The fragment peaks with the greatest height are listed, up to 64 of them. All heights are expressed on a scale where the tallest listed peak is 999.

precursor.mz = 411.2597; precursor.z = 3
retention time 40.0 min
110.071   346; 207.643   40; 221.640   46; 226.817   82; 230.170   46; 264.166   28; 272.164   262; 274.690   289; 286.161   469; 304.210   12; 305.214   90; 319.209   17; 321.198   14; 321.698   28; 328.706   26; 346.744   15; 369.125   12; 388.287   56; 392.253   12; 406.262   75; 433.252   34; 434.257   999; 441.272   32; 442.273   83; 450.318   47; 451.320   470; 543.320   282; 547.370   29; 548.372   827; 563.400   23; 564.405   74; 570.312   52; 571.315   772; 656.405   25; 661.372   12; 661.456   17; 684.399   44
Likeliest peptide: [Acetyl]-SITVQLPK[TMTpro]
Confidence in the match: likely
Precursor neutral mass: 1230.757 Da
Fragment assignments:
110.071   346 none; 207.643   40 none; 221.640   46 none; 226.817   82 none; 230.170   46 none; 264.166   28 none; 272.164   262 none; 274.690   289 y2++; 286.161   469 none; 304.210   12 none; 305.214   90 intact tag; 319.209   17 none; 321.198   14 none; 321.698   28 none; 328.706   26 none; 346.744   15 none; 369.125   12 none; 388.287   56 none; 392.253   12 none; 406.262   75 none; 433.252   34 none; 434.257   999 none; 441.272   32 none; 442.273   83 none; 450.318   47 none; 451.320   470 y1; 543.320   282 none; 547.370   29 none; 548.372   827 y2; 563.400   23 none; 564.405   74 none; 570.312   52 none; 571.315   772 none; 656.405   25 none; 661.372   12 none; 661.456   17 y3; 684.399   44 b6

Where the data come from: In terms of species, the sample is from Bdellovibrio bacteriovorus HD100. Sample conditions: strain: HD100 and K-12 MG1655; material: cell pellet; genotype: wild type; medium: Ca/HEPES buffer. Digest: trypsin. The experiment used Orbitrap Fusion Lumos as its mass spectrometer.